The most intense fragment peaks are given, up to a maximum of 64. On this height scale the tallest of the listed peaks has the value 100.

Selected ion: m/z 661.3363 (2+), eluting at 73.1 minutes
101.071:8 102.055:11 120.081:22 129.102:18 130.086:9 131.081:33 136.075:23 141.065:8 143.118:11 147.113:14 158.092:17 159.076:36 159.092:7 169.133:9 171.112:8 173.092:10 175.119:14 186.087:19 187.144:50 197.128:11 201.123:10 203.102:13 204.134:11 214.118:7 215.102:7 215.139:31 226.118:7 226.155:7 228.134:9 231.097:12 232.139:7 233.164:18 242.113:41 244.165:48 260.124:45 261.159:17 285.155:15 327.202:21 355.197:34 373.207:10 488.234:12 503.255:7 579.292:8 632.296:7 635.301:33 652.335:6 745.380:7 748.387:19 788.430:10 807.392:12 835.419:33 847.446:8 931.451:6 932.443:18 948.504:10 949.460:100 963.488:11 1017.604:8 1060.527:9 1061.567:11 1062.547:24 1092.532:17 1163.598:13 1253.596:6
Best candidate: SATINSIFDEPK, 99%
Modifications: none | Mass error: +1.4 ppm | Share of listed intensity explained: 68% | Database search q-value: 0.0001 | Protein's organism: Marchantia polymorpha | Observed mass: 1320.658 Da | Residues whose order the peaks leave open: S1-A2
Fragment ions:
b9	949.460
internal TI-CO	187.144
y2	244.165
b3	260.124
b3-H2O	242.113
b2	159.076
b4-H2O	355.197
a2	131.081
y5	635.301
y7	835.419
internal TI	215.139
y9	1062.547
imm. F	120.081
y6	748.387
b9-NH3	932.443
internal IF-CO	233.164
y1-H2O	129.102
internal IF	261.159
y1	147.113
y10	1163.598
y4	488.234
imm. E	102.055
internal TI-H2O	197.128
b4	373.207
internal SI	201.123
internal AT	173.092
internal IN	228.134
y1-NH3	130.086
b2-H2O	141.065
y2-H2O	226.155
b9-H2O	931.451
precursor-H2O++	652.335

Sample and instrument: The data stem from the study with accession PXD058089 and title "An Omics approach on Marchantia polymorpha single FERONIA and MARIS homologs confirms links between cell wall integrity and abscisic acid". Sample source (organism): Marchantia polymorpha. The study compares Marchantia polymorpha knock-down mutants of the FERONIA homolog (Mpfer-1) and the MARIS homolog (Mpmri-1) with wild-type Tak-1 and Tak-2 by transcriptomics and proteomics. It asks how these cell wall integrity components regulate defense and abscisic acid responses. Conditions of this sample: run type: fraction series; material: thallus with rhizoids; pooled conditions: Tak-1, Tak-2, Mpfer-1, Mpmri-1; extract: strong cation exchange fractionation; fraction: SCX fraction 5. The proteins had been digested by trypsin. The instrument was Q Exactive Plus, and the fragmentation method was HCD.